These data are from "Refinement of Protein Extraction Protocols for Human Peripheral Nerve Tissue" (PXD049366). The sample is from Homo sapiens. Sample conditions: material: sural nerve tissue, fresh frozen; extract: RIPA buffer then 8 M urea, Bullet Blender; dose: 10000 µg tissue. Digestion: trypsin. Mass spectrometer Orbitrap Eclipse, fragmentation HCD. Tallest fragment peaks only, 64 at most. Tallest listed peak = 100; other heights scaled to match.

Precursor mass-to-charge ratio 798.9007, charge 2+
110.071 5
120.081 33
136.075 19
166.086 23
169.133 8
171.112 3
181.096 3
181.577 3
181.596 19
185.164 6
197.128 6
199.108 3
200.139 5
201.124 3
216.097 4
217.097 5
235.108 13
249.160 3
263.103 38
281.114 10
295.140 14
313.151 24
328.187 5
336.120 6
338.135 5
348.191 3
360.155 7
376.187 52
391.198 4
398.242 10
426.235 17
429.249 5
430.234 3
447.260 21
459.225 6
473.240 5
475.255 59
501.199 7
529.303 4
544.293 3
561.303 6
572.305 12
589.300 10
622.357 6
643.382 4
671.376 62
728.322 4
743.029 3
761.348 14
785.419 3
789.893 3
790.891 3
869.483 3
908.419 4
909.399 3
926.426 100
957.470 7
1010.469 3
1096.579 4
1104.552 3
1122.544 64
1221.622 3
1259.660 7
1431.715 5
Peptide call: FDLVPVPTNLYGDF
Match confidence: confident, 99%
Modifications: none
Precursor mass error: -0.2 ppm
Share of listed intensity explained: 83%
From protein: Gelsolin (GSN, P06396)
Measured neutral mass: 1595.787 Da
Cleavage: one end was not made by the enzyme
Order not fixed by the main ion series: F1-D2, P7-T8, N9-L10
Peak labels:
- imm. F, 120.08
- imm. Y, 136.08
- y1, 166.09
- int. VP-CO, 169.13
- int. PT-CO, 171.11
- int. PT-H2O, 181.10
- int. VP, 197.13
- int. PT, 199.11
- int. TN, 216.10
- a2, 235.11
- b2, 263.10
- y2, 281.11
- int. PTN-H2O, 295.14
- int. PTN, 313.15
- int. DLV, 328.19
- int. YGD, 336.12
- y3, 338.14
- a3, 348.19
- b3, 376.19
- int. NLY, 391.20
- int. PTNL, 426.24
- a4, 447.26
- b4, 475.26
- y4, 501.20
- b5, 572.31
- int. PTNLY, 589.30
- int. PVPTNL, 622.36
- a6, 643.38
- b6, 671.38
- y6, 728.32
- p-H2O++, 789.89
- b8, 869.48
- y8-H2O, 908.42
- y8-NH3, 909.40
- y8, 926.43
- y10, 1122.54
- y11, 1221.62
- b11, 1259.66
- b13, 1431.72